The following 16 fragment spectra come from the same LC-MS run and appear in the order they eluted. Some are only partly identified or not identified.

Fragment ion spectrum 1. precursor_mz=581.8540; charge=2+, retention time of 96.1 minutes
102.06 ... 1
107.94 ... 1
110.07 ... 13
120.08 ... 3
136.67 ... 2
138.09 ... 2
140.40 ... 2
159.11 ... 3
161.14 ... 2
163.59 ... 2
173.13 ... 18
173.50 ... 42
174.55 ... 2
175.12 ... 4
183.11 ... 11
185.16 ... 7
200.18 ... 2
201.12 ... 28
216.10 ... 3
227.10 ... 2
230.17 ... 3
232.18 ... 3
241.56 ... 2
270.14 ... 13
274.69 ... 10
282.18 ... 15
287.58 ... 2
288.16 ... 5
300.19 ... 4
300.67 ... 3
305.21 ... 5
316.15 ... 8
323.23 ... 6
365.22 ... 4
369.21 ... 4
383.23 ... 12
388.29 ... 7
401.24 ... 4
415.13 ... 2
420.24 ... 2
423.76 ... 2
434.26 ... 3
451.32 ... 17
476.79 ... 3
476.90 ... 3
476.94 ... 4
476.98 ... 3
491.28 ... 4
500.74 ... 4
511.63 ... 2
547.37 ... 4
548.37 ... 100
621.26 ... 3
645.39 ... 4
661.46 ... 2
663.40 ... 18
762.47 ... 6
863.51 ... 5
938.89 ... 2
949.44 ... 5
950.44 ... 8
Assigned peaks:
451.32	y1 +K(tmtpro)
548.37	y2 +P
663.40	y3 +D
762.47	y4 +V
863.51	y5 +T
201.12	b2 +LS
300.19	b3 +V
401.24	b4 +T
645.39	y3-H2O
183.11	b2-H2O
282.18	b3-H2O
383.23	b4-H2O
173.13	a2
270.14	int(SVT-H2O)
288.16	int(SVT)
316.15	int(TVD)
305.21	cleaved tag
Suggested sequence: LSVTVDPK(tmtpro)
Probability: 0.99
Calculated mass: 1161.6930 Da
Precursor error: +0.4 ppm
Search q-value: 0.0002

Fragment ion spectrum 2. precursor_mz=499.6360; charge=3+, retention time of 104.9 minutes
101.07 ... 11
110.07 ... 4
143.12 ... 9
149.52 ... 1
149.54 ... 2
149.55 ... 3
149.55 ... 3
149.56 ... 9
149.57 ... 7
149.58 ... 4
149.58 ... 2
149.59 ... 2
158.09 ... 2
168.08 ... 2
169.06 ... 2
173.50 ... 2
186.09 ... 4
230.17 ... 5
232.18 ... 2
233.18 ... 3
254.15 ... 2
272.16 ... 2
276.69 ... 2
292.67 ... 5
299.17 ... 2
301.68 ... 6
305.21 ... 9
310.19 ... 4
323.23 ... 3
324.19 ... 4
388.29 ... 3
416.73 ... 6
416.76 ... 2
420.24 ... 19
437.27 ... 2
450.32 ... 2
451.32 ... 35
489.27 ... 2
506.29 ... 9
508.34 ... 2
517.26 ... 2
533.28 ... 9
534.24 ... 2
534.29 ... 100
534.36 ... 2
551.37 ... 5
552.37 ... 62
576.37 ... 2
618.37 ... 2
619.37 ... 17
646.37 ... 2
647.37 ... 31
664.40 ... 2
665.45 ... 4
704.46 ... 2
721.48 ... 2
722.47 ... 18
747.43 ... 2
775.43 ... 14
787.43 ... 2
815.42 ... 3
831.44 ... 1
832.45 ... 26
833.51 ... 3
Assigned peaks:
451.32	y1 +K(tmtpro)
552.37	y2 +T
276.69	y2++
665.45	y3 +I
722.47	y4 +G
420.24	b1 +(tmtpro)-D
534.29	b2 +N
647.37	b3 +I
775.43	b4 +Q
832.45	b5 +G
534.36	y2-H2O
704.46	y4-H2O
833.51	y5-NH3
416.76	y5-H2O++
517.26	b2-NH3
815.42	b5-NH3
506.29	a2
619.37	a3
747.43	a4
158.09	int(QG-CO)
186.09	int(QG)
254.15	int(GIT-H2O)
272.16	int(GIT)
299.17	int(IQG)
101.07	Q immonium
305.21	cleaved tag
Suggested sequence: (tmtpro)-DNIQGITK(tmtpro)
Probability: 0.99
Calculated mass: 1495.8855 Da
Precursor error: +0.4 ppm
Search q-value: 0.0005

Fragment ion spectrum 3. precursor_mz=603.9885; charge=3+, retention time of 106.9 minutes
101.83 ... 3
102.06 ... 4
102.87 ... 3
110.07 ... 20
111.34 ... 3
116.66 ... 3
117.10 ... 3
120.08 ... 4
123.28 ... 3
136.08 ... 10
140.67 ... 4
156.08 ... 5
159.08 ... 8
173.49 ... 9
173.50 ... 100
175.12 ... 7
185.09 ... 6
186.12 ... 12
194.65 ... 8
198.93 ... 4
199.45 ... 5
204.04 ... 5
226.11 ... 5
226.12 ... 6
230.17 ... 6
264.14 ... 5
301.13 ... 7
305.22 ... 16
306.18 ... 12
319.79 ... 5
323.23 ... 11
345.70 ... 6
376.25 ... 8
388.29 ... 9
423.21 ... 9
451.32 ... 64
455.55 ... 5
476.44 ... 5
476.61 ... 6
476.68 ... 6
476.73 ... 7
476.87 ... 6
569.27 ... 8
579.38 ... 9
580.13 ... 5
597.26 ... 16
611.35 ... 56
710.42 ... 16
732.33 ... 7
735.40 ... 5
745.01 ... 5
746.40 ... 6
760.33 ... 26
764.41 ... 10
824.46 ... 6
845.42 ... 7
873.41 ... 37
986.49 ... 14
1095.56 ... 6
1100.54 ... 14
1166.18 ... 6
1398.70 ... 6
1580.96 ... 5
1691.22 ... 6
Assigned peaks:
451.32	y1 +K(tmtpro)
611.35	y2 +C(cam)
306.18	y2++
710.42	y3 +V
824.46	y4 +N
159.08	b2 +TG
597.26	b6
760.33	b7 +Y
873.41	b8 +L
986.49	b9 +I
1100.54	b10 +N
569.27	a6
732.33	a7
845.42	a8
301.13	int(HY)
102.06	E immonium
110.07	H immonium
136.08	Y immonium
305.22	cleaved tag
Suggested sequence: TGATEHYLINVC(cam)K(tmtpro)
Probability: 0.99
Calculated mass: 1808.9416 Da
Precursor error: +1.2 ppm
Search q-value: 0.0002

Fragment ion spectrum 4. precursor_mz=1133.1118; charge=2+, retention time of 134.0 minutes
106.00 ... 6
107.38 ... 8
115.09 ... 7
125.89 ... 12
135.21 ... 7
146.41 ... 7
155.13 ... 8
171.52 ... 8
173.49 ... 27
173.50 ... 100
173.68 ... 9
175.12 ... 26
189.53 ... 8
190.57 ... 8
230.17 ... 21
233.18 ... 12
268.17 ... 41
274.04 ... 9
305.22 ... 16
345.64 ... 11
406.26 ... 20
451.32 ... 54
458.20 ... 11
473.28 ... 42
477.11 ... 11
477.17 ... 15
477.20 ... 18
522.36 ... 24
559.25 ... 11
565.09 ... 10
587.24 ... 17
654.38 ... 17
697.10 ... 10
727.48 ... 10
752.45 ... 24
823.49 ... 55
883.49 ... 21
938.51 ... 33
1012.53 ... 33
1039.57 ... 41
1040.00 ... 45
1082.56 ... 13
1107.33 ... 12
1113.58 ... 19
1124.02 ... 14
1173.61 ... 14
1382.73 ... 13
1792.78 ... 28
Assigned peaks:
451.32	y1 +K(tmtpro)
522.36	y2 +A
752.45	y4 +ET
823.49	y5 +A
938.51	y6 +N(deam)
1039.57	y7 +T
1382.73	y10 +ETI
406.26	b1 +(tmtpro)-T
654.38	b3 +FT
883.49	b5 +TQ
1012.53	b6 +E
1113.58	b7 +T
305.22	cleaved tag
Suggested sequence: (tmtpro)-TFTTQETITN(deam)AETAK(tmtpro)
Probability: 0.99
Calculated mass: 2264.2033 Da
Precursor error: +2.5 ppm
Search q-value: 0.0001

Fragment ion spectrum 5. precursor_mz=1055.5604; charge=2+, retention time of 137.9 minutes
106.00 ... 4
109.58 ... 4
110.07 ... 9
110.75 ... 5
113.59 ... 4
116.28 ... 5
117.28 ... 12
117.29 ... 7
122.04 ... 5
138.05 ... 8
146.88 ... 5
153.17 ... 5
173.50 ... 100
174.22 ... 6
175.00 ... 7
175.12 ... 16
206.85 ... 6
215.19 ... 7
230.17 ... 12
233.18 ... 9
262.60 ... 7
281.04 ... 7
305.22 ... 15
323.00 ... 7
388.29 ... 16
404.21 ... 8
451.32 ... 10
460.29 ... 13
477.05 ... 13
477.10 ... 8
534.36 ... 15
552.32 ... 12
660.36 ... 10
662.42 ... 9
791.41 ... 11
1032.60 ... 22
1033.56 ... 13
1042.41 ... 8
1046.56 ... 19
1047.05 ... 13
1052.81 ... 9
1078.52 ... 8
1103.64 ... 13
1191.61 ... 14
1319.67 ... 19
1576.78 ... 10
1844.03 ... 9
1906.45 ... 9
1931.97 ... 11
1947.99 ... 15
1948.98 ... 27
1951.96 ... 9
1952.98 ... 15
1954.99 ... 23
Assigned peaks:
175.12	y1 +R
460.29	y4 +LTA
660.36	y6 +AE
791.41	y7 +M
1078.52	y10 +ASE
1191.61	y11 +L
1319.67	y12 +Q
1576.78	y14 +QE
534.36	b2 +K(tmtpro)T
662.42	b3 +Q
1032.60	b6 +EQL
1103.64	b7 +A
1046.56	precursor-H2O++
1047.05	precursor-NH3++
305.22	cleaved tag
Suggested sequence: K(tmtpro)TQEQLASEMAELTAR
Probability: 0.95
Calculated mass: 2109.1061 Da
Precursor error: +0.1 ppm
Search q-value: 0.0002

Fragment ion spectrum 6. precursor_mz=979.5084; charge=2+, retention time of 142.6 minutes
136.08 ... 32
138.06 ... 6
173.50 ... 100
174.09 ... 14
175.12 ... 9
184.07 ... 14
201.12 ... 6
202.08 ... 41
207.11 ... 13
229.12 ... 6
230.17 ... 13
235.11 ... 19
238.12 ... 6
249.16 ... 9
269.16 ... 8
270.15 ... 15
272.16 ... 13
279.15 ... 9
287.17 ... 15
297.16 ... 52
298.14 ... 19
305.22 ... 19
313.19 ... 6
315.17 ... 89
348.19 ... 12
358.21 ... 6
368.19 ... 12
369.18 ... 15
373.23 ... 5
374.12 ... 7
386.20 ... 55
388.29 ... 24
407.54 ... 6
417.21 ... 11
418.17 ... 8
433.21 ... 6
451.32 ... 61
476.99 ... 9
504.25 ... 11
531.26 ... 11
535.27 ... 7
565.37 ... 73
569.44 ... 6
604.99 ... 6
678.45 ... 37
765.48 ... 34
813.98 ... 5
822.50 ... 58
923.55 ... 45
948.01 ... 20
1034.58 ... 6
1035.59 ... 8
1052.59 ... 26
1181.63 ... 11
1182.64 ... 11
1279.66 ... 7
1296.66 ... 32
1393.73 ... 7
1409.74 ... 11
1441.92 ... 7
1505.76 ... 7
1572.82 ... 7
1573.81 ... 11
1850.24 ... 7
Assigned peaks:
451.32	y1 +K(tmtpro)
565.37	y2 +N
678.45	y3 +L
765.48	y4 +S
822.50	y5 +G
923.55	y6 +T
1052.59	y7 +E
1181.63	y8 +E
1296.66	y9 +D
1572.82	y11 +YL
202.08	b2 +NS
315.17	b3 +I
386.20	b4 +A
1034.58	y7-H2O
184.07	b2-H2O
297.16	b3-H2O
298.14	b3-NH3
368.19	b4-H2O
369.18	b4-NH3
531.26	b5-H2O
174.09	a2
287.17	a3
358.21	a4
201.12	int(SI)
207.11	int(AY-CO)
229.12	int(LD)
235.11	int(AY)
272.16	int(SIA)
348.19	int(IAY)
374.12	int(DEE)
136.08	Y immonium
305.22	cleaved tag
1035.59	y7-H2O M+1
1182.64	y8 M+1
Suggested sequence: NSIAYLDEETGSLNK(tmtpro)
Probability: 0.99
Calculated mass: 1956.9965 Da
Precursor error: +2.9 ppm
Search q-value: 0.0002

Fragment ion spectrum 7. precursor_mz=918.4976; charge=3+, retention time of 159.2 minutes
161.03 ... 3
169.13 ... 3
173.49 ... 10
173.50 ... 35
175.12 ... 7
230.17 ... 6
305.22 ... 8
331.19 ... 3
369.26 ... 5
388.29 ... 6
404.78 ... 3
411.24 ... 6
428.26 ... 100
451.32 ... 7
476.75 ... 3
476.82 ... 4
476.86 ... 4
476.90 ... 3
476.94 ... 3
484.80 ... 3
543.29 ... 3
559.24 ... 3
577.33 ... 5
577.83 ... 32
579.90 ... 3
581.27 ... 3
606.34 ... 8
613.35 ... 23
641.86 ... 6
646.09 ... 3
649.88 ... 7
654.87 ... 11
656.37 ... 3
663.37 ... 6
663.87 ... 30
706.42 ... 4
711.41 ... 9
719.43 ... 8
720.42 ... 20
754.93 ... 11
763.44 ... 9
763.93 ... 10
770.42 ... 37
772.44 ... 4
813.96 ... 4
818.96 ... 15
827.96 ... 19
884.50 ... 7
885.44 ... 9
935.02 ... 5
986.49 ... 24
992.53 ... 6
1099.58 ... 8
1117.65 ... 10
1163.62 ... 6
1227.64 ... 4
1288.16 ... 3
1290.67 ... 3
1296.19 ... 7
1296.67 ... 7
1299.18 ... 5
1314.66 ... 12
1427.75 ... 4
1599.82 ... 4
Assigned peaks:
175.12	y1 +R
428.26	y4 +PVG
543.29	y5 +D
656.37	y6 +I
770.42	y7 +N
885.44	y8 +N(deam)
986.49	y9 +T
1099.58	y10 +I
1227.64	y11 +Q
1314.66	y12 +S
1427.75	y13 +L
1599.82	y15 +AT
369.26	b1++ +(tmtpro)-K(tmtpro)
404.78	b2++ +A
484.80	b3++ +C(cam)
577.83	b5++ +AD
613.35	b6++ +A
663.87	b7++ +T
720.42	b8++ +L
763.93	b9++ +S
827.96	b10++ +Q
884.50	b11++ +I
935.02	b12++ +T
992.53	b13++ +N(deam)
1163.62	b16++ +NID
411.24	y4-NH3
1296.67	y12-H2O
654.87	b7-H2O++
711.41	b8-H2O++
754.93	b9-H2O++
818.96	b10-H2O++
305.22	cleaved tag
Suggested sequence: (tmtpro)-K(tmtpro)AC(cam)ADATLSQITN(deam)NIDPVGR
Probability: 0.98
Calculated mass: 2752.4675 Da
Precursor error: +1.3 ppm
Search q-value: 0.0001

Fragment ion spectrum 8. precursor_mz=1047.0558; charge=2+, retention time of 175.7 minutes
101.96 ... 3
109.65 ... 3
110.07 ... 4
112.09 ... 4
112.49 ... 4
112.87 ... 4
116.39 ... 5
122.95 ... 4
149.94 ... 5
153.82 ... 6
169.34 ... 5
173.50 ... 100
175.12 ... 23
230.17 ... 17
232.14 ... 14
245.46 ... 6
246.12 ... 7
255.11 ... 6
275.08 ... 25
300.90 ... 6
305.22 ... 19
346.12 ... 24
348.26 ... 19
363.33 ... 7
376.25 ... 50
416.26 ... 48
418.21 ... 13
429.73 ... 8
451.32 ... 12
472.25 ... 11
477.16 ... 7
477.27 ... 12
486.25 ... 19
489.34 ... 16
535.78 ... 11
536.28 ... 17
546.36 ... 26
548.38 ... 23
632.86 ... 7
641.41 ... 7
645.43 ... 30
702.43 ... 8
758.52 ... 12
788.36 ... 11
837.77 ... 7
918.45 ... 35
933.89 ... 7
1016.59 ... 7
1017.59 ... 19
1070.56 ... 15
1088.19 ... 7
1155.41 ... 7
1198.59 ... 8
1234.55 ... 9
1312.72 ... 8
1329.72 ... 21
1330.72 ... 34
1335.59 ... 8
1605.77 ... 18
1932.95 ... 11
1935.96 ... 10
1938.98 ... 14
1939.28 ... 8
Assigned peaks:
175.12	y1 +R
416.26	y4 +AAV
918.45	y9
1234.55	y13
1335.59	y14 +T
376.25	b1 +(tmtpro)-A
489.34	b2 +I
546.36	b3 +G
645.43	b4 +V
758.52	b5 +L
348.26	a1
112.09	R-NH3 immonium
305.22	cleaved tag
Suggested sequence: (tmtpro)-AIGVLTSGGDAQGMN(deam)AAVR
Probability: 0.95
Calculated mass: 2092.0907 Da
Precursor error: +3.0 ppm

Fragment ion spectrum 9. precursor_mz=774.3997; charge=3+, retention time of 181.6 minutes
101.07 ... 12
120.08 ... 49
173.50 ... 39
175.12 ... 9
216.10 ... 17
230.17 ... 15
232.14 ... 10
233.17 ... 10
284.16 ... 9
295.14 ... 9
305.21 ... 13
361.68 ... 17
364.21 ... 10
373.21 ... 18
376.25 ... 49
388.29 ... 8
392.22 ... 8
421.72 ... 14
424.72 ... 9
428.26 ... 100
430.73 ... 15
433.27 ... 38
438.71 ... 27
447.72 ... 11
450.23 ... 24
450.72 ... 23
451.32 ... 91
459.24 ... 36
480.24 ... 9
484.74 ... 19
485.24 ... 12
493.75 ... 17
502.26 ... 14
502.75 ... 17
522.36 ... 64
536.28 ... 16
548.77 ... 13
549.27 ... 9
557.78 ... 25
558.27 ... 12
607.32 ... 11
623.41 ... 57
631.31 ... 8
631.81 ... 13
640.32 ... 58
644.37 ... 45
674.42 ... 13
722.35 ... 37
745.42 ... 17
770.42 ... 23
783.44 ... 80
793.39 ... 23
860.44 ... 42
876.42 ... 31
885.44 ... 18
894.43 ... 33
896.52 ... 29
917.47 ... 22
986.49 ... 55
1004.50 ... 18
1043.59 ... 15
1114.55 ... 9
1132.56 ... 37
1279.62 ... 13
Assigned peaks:
175.12	y1 +R
232.14	y2 +G
428.26	y4 +PV
770.42	y7 +NID
885.44	y8 +N(deam)
986.49	y9 +T
493.75	y9++
376.25	b1 +(tmtpro)-A
536.28	b2 +C(cam)
607.32	b3 +A
722.35	b4 +D
793.39	b5 +A
894.43	b6 +T
484.74	y9-H2O++
485.24	y9-NH3++
876.42	b6-H2O
101.07	Q immonium
305.21	cleaved tag
Suggested sequence: (tmtpro)-AC(cam)ADATLSQITN(deam)NIDPVGR
Probability: 0.95
Calculated mass: 2320.1654 Da
Precursor error: +5.1 ppm
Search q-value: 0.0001

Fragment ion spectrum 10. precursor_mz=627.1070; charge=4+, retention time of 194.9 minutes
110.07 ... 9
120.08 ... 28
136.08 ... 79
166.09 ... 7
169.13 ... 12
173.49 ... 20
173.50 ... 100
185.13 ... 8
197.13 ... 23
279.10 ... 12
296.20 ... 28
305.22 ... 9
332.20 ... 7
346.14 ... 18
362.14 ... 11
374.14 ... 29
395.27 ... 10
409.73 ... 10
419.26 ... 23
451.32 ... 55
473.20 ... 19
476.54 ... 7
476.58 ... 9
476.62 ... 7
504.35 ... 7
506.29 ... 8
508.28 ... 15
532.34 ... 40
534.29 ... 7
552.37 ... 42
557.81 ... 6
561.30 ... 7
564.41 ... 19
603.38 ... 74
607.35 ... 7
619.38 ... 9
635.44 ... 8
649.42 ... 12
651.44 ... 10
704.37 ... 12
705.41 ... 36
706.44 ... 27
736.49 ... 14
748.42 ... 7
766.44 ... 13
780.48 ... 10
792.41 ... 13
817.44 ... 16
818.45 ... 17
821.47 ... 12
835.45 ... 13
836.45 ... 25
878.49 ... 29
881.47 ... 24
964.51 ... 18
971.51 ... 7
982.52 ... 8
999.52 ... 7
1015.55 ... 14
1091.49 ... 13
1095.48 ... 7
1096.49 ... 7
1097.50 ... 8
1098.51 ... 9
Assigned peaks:
451.32	y1 +K(tmtpro)
552.37	y2 +T
649.42	y3 +P
706.44	y4 +G
821.47	y5 +N(deam)
878.49	y6 +G
1015.55	y7 +H
508.28	y7++
557.81	y8++ +V
607.35	y9++ +V
705.41	y11++ +PV
419.26	b1 +(tmtpro)-N
532.34	b2 +L
603.38	b3 +A
766.44	b4 +Y
881.47	b5 +D
982.52	b6 +T
964.51	b6-H2O
504.35	a2
169.13	int(PV-CO)
185.13	int(LA)
197.13	int(PV)
279.10	int(YD)
296.20	int(PVV)
395.27	int(PVVV)
110.07	H immonium
136.08	Y immonium
305.22	cleaved tag
Suggested sequence: (tmtpro)-NLAYDTLPVVVHGN(deam)GPTK(tmtpro) picked at isotope +1
Probability: 0.90
Calculated mass: 2503.3932 Da

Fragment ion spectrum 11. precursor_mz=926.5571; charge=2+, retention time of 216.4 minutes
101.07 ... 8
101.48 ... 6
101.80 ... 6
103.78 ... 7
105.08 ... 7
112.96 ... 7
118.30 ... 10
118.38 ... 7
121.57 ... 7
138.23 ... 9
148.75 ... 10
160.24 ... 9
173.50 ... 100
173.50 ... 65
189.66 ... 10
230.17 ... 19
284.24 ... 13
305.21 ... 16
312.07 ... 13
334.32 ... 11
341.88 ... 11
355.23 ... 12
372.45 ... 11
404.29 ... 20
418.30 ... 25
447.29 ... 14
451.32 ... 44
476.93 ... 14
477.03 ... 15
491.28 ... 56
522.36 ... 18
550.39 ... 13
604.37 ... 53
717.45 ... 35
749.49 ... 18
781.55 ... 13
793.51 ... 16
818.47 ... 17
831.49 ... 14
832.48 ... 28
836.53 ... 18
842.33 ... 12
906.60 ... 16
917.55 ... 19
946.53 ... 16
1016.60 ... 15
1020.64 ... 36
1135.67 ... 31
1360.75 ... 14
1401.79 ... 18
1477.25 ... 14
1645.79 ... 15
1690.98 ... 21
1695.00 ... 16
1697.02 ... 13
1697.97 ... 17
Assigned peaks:
451.32	y1 +K(tmtpro)
522.36	y2 +A
793.51	y5 +GTI
906.60	y6 +L
1020.64	y7 +N
1135.67	y8 +N(deam)
491.28	b2 +(tmtpro)-AD
604.37	b3 +L
717.45	b4 +I
832.48	b5 +N(deam)
946.53	b6 +N
1401.79	b11
305.21	cleaved tag
Suggested sequence: (tmtpro)-ADLIN(deam)NLGTIAK(tmtpro)
Probability: 0.95
Could also be: (tmtpro)-ADLINN(deam)LGTIAK(tmtpro) (prob. 0.05)
Calculated mass: 1851.0963 Da
Precursor error: +1.8 ppm
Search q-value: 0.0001

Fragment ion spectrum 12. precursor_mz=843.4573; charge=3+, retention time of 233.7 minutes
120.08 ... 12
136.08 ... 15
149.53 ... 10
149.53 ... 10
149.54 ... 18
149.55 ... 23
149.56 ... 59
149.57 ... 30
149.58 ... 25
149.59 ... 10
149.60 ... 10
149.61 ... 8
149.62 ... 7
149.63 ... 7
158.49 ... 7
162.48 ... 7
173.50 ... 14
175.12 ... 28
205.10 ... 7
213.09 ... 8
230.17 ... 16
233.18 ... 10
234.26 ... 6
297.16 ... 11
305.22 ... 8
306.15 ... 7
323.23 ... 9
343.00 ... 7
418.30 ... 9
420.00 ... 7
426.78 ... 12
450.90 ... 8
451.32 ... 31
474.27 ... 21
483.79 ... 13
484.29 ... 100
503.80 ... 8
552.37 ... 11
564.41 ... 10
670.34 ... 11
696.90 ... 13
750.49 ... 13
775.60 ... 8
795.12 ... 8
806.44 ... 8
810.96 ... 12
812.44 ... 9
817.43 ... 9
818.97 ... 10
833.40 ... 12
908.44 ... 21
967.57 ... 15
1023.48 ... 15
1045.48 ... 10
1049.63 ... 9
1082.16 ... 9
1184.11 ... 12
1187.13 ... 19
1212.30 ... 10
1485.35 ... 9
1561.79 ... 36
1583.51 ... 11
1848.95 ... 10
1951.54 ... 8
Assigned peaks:
175.12	y1 +R
474.27	y4 +VAE
908.44	y8
1023.48	y9 +N(deam)
1561.79	y14
426.78	b2++ +(tmtpro)-K(tmtpro)D
967.57	b3 +D
484.29	b3++
696.90	b7++
810.96	b9++ +LN(deam)
120.08	F immonium
305.22	cleaved tag
Suggested sequence: (tmtpro)-K(tmtpro)DDPLTNLN(deam)TAFDVAER
Probability: 0.85
Could also be: something else (prob. 0.15)
Calculated mass: 2527.3415 Da
Precursor error: +3.4 ppm
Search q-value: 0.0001

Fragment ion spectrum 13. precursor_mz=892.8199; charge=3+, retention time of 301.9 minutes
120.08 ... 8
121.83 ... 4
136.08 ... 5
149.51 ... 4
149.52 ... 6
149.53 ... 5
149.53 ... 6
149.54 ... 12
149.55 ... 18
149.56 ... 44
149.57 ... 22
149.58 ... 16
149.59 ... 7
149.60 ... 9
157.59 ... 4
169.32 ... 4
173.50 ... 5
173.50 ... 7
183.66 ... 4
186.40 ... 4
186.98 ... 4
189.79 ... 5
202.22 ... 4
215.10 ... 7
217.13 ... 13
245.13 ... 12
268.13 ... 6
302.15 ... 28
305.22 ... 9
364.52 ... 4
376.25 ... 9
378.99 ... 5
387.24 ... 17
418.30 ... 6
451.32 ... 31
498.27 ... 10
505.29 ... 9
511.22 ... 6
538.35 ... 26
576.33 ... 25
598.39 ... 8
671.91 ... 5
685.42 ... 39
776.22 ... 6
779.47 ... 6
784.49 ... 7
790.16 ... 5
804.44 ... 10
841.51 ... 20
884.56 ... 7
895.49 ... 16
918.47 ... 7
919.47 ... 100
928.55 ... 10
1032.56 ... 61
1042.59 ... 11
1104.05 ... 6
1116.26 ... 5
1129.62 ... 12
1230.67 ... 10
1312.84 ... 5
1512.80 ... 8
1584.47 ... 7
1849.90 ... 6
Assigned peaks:
451.32	y1 +K(tmtpro)
538.35	y2 +S
685.42	y3 +F
784.49	y4 +V
841.51	y5 +G
928.55	y6 +S
1042.59	y7 +N
1230.67	y9 +TS
376.25	b1 +(tmtpro)-A
505.29	b2 +E
576.33	b3 +A
804.44	b5 +ID
919.47	b6 +D
1032.56	b7 +I
1129.62	b8 +P
217.13	int(PF-CO)
245.13	int(PF)
302.15	int(PFG)
120.08	F immonium
305.22	cleaved tag
Suggested sequence: (tmtpro)-AEAIDDIPFGITSNSGVFSK(tmtpro)
Probability: 0.99
Calculated mass: 2675.4303 Da
Precursor error: +2.8 ppm
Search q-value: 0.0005

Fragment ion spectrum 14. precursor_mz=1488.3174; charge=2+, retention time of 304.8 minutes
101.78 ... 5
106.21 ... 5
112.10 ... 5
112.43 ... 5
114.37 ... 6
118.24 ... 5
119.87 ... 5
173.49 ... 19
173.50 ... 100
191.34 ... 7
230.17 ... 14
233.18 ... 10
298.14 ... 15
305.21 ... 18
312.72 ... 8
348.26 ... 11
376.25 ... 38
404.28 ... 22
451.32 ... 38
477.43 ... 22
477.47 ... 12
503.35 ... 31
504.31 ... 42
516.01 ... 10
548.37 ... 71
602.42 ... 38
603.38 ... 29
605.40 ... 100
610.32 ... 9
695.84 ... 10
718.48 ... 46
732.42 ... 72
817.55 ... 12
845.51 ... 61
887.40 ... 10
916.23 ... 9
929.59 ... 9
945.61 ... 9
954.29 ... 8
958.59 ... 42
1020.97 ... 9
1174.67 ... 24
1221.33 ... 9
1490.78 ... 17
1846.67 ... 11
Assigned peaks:
451.32	y1 +K(tmtpro)
548.37	y2 +P
605.40	y3 +G
718.48	y4 +L
817.55	y5 +V
945.61	y6 +Q
376.25	b1 +(tmtpro)-A
504.31	b2 +Q
603.38	b3 +V
732.42	b4 +E
845.51	b5 +I
958.59	b6 +I
1174.67	b8 +TD
348.26	a1
298.14	int(EPA)
305.21	cleaved tag
Suggested sequence: (tmtpro)-AQVEIITDGEEPAEMIQVLGPK(tmtpro)
Probability: 0.99
Calculated mass: 2974.6182 Da
Precursor error: +0.7 ppm
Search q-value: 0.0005

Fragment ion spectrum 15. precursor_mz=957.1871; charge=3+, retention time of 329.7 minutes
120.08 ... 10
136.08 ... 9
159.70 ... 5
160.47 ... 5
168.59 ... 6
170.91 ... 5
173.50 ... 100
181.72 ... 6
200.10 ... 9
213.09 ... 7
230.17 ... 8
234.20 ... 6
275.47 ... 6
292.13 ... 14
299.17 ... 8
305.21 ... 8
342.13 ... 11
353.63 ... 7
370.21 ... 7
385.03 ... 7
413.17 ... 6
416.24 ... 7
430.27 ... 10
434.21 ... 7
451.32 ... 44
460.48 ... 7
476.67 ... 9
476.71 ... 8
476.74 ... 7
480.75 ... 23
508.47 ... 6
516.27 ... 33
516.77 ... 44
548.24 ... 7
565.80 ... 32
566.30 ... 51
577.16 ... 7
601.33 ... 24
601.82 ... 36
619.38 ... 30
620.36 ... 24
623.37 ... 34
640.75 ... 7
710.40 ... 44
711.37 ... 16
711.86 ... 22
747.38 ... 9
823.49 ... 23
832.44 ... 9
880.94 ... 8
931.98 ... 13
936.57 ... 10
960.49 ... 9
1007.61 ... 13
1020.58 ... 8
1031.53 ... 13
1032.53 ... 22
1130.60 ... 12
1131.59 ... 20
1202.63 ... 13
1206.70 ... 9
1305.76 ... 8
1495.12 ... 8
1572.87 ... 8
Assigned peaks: no ion series assigned
Suggested sequence: no reliable match

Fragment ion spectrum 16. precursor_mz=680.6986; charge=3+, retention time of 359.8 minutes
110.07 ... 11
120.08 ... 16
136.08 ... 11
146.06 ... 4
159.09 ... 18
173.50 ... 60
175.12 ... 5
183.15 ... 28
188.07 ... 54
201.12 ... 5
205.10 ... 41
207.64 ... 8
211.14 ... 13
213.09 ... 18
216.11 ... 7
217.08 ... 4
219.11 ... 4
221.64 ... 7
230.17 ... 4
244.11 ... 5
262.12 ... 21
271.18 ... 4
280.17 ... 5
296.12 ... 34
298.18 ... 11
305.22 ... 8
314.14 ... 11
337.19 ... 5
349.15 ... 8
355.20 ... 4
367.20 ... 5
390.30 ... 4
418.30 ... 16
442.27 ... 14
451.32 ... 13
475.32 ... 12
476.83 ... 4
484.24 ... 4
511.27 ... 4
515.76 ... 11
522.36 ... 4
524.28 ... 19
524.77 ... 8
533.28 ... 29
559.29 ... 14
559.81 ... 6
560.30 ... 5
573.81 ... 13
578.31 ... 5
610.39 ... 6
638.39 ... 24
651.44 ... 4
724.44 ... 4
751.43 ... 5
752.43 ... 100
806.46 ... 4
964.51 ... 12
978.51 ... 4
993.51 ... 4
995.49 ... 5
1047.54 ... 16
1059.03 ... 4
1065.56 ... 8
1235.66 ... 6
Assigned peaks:
205.10	y1 +W
262.12	y2 +G
349.15	y3 +S
559.29	y5 +PI
418.30	b1 +(tmtpro)-I
475.32	b2 +G
638.39	b3 +Y
752.43	b4 +N
964.51	b6 +PD
1065.56	b7 +T
1235.66	b9 +VA
244.11	y2-H2O
1047.54	b7-H2O
390.30	a1
610.39	a3
724.44	a4
183.15	int(PI-CO)
201.12	int(TV)
211.14	int(PI)
213.09	int(PD)
217.08	int(DT)
219.11	int(AF)
280.17	int(PIS-H2O)
296.12	int(PDT-H2O)
298.18	int(PIS)
314.14	int(PDT)
355.20	int(PISG)
484.24	int(PDTVA)
120.08	F immonium
136.08	Y immonium
159.09	W immonium
305.22	cleaved tag
Suggested sequence: (tmtpro)-IGYNPDTVAFVPISGW
Probability: 0.99
Calculated mass: 2039.0689 Da
Precursor error: +2.5 ppm
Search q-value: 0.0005

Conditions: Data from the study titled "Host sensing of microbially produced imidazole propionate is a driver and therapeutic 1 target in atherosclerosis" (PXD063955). The sample was sourced from Mus musculus. Cells lysed in 2% SDS/TCEP buffer with protease and phosphatase inhibitors, boiled, clarified; protein digested and analysed by LC-MS/MS on an Orbitrap Fusion, likely isobaric-labelled multiplexes with peptide fractions. The digesting enzyme was trypsin. Note that the data were acquired on Orbitrap Fusion with HCD fragmentation.